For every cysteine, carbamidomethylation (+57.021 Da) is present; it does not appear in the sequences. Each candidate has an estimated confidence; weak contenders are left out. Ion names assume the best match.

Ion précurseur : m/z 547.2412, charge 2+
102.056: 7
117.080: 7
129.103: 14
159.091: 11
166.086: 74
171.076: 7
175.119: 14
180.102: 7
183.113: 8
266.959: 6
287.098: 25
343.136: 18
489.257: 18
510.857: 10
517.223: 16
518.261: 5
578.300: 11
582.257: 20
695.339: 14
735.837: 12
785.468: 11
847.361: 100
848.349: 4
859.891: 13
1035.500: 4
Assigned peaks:
immonium E: 102.056
immonium W: 159.091
y_1: 175.119
b_2-CH4SO: 183.113
y_3: 489.257
y_7: 847.361
First choice: VM(+15.99)GGEDWQR
Assignment confidence: probable
Modified residues: oxidation on M2 | Chemical formula: C45H68N14O16S | Measured neutral mass: 1092.468 Da | Order not fixed by the main ion series: V1-M2, G3-D6, W7-Q8

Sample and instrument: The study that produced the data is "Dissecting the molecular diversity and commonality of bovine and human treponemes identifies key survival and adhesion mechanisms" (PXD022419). Proteins were digested with trypsin. MS/MS acquired on Q Exactive.